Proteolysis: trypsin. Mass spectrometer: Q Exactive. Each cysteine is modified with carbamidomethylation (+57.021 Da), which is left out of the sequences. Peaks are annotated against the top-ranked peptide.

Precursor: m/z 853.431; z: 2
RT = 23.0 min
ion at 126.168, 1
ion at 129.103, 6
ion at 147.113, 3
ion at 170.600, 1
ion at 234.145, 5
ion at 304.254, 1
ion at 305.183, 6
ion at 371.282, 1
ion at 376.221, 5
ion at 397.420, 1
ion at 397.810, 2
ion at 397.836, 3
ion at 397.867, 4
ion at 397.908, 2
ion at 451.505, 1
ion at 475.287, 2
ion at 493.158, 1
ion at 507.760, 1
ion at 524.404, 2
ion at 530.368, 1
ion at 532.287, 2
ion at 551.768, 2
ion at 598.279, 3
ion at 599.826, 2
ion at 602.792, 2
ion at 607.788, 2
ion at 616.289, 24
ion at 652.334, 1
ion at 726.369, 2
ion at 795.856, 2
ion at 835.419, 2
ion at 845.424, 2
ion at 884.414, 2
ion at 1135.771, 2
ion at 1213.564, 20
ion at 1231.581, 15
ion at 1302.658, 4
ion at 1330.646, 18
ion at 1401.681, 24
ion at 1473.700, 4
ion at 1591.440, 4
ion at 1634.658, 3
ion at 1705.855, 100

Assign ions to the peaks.
147.113 → y1
234.145 → y2
305.183 → y3
376.221 → y4
475.287 → y5
532.287 → b4
726.369 → b6
551.768 → b10^2
1231.581 → b11
616.289 → b11^2
1330.646 → b12
1401.681 → b13
129.103 → y1-H2O
1213.564 → b11-H2O
1705.855 → prec

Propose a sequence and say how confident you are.
FRVEGHTSTSEVAASK - secure, 99%

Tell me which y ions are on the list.
y1, y2, y3, y4 and y5.